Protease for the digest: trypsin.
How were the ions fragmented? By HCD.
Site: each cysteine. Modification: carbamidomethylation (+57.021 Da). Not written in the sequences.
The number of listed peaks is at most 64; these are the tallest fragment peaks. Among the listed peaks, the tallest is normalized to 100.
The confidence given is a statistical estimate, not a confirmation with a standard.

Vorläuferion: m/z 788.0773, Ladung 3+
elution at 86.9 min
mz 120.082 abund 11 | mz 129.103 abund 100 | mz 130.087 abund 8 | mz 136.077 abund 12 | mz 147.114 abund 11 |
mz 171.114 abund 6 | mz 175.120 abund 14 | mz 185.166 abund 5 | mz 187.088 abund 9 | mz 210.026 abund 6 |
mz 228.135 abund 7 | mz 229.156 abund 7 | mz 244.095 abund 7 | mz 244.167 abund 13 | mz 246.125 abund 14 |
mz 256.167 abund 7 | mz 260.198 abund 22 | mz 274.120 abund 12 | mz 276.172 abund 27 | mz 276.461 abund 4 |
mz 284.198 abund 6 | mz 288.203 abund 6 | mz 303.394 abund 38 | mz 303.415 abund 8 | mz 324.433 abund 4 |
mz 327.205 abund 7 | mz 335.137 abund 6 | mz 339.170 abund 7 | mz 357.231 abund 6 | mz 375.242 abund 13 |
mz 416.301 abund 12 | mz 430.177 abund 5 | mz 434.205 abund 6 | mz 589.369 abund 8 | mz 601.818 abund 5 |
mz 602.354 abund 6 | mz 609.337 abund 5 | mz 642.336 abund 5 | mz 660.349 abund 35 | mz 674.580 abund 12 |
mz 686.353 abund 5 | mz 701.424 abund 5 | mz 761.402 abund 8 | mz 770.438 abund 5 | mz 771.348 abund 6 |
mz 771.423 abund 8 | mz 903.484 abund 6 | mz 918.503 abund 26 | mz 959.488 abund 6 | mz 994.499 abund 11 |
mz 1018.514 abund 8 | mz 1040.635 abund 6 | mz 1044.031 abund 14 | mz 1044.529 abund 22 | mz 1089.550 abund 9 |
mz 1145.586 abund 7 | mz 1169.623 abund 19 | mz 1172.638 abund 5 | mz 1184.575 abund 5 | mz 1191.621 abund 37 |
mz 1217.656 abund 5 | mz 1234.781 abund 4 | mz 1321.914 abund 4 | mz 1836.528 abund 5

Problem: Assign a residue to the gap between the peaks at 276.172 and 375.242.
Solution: Difference 99.070, in line with valine (V) (residue mass 99.068).

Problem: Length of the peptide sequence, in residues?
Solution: The peptide has 21 residues.

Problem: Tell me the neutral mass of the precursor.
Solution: 2361.210 Da, the result of (m/z minus 1.00728) times 3.

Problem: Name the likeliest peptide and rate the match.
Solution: FKVAYGHENVKADSDVNIDLK
Conf.: 99%

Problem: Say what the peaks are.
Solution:
120.082: immonium F
129.103: y1-H2O
130.087: y1-NH3
136.077: immonium Y
147.114: y1
260.198: y2
276.172: b2
327.205: internal VNI
357.231: b3-H2O
375.242: b3
602.354: y5
609.337: b5
701.424: y6
903.484: y8
994.499: b18++
1018.514: y9
1044.031: y19++
1044.529: y19++ 13C
1089.550: y10
1145.586: b10
1217.656: y11